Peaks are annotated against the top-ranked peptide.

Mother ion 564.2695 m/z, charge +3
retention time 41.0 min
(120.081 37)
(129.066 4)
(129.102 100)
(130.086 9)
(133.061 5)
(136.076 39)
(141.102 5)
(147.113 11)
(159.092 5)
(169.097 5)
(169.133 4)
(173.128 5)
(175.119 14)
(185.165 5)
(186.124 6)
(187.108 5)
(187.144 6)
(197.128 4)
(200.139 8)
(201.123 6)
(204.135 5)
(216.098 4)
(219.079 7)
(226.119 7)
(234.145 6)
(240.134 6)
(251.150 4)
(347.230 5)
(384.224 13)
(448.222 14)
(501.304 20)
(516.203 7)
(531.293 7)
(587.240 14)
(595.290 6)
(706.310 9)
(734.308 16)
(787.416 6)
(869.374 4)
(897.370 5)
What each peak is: 120.081 = imm(F); 129.102 = y1-H2O; 130.086 = y1-NH3; 136.076 = imm(Y); 147.113 = y1; 186.124 = y2-H2O; 187.108 = y2-NH3; 204.135 = y2; 384.224 = y4-CH4SO; 448.222 = y4; 516.203 = b4; 531.293 = y5-CH4SO; 587.240 = b5; 595.290 = y5; 706.310 = a6; 734.308 = b6; 869.374 = a7; 897.370 = b7
Match: DRDEAFYAKFPM[Oxidation]GK (prob. 98%)
PTMs: oxidation on M12 | Molecular formula: C76H111N19O23S | Calculated monoisotopic mass: 1689.7821 Da | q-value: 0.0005 | Measured neutral mass: 1689.787 Da

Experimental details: Proteolytic enzyme: trypsin. Instrument: Q Exactive; fragmentation: HCD.